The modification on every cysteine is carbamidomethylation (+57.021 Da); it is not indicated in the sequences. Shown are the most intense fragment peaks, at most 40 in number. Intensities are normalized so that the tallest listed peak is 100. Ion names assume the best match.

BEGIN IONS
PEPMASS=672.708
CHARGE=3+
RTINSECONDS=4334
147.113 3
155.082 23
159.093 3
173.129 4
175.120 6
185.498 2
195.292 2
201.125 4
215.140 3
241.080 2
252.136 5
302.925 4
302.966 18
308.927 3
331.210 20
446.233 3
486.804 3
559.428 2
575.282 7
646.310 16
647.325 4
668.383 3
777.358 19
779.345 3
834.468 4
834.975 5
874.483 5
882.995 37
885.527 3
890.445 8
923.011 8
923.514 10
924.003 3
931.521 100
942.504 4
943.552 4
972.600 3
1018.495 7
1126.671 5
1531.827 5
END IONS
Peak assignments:
| m/z | ion |
|---|---|
| 175.12 | y1 |
| 331.21 | y3 |
| 575.28 | y5 |
| 646.31 | y6 |
| 777.36 | y7 |
| 890.45 | y8 |
| 1018.50 | y10 |
| 834.47 | y16^2 |
| 883.00 | y17^2 |
| 931.52 | y18^2 |
| 155.08 | b2 |
| 252.14 | b3 |
| 446.23 | b5 |
| 885.53 | b9 |
| 1126.67 | b12 |
| 874.48 | y17-NH3^2 |
| 923.01 | y18-NH3^2 |
| 834.98 | y16^2 M+1 |
| 923.51 | y18-NH3^2 M+1 |
Proposed peptide: GPPPPRLGLLGALMAEDGVR - 0.99
Mods: none
Monoisotopic mass: 2015.0986 Da
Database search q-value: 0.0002
Residues the ladder does not order: G1-P2, R6-L9, G11-A12, E16-D17, G18-V19

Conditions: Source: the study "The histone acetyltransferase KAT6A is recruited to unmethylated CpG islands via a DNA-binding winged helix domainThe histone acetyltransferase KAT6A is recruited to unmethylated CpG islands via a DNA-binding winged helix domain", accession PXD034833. The sample under study is from Homo sapiens. Recorded for this sample: strain: HEK293; material: cells; extract: FLAG immunoprecipitation. Protein digestion was performed with trypsin. MS2 spectra: HCD, acquired on Q Exactive HF.